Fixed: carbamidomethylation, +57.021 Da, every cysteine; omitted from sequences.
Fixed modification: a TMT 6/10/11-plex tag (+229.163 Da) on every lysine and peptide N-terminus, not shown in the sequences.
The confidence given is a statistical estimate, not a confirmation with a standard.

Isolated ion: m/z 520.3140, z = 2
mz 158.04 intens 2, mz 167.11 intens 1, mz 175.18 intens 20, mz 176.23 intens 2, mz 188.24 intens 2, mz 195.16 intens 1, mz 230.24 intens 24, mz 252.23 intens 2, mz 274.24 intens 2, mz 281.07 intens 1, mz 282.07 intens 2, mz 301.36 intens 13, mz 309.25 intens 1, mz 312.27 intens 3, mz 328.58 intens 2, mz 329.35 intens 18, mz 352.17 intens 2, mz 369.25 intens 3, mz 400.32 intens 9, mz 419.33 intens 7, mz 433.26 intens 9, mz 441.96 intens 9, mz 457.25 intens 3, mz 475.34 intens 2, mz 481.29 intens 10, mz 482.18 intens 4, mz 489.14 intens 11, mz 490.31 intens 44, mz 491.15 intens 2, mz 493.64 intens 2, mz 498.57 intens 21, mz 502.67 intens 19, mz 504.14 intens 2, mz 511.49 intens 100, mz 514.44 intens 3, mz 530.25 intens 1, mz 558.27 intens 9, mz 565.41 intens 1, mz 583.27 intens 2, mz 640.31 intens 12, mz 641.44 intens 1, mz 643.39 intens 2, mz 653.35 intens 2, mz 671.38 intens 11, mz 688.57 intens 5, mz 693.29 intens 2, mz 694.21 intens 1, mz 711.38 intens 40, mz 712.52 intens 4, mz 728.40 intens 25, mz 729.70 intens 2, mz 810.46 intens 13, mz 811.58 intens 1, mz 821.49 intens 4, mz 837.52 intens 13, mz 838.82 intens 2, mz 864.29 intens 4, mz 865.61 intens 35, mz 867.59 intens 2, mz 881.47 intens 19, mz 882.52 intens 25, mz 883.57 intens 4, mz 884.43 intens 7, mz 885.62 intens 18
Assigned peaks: 158.04 is y1-NH3; 175.18 is y1; 301.36 is a1; 312.27 is y2; 329.35 is b1; 369.25 is y3; 400.32 is b2; 433.26 is b7++; 457.25 is b3; 511.49 is precursor-H2O++; 558.27 is b4; 583.27 is y5; 640.31 is y6; 641.44 is y6 M+1; 643.39 is a5; 653.35 is b5-H2O; 671.38 is b5; 693.29 is y7-H2O; 711.38 is y7; 712.52 is y7 M+1; 728.40 is b6; 837.52 is a7; 865.61 is b7
Top hit: VAGTIGHR
Match probability: 99%
Formula: C42[13C]4H79N14[15N]O12; Calculated mass: 1038.6137 Da; Precursor mass error: -0.3 ppm; Matched intensity: 54%; Source protein: Tenascin (PAPYR_951, A0ABQ8UT77); Position in protein: 2056-2063; Species: Paratrimastix pyriformis

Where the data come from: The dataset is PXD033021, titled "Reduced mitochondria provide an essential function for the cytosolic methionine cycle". The sample comes from Paratrimastix pyriformis. Conditions of this sample: material: cells; tmt channels: differential centrifugation subcellular fractions (LOPIT). Enzyme: trypsin. Tandem mass spectra were obtained on Orbitrap Fusion by means of CID fragmentation. Fragment m/z values are accurate only to about 0.5.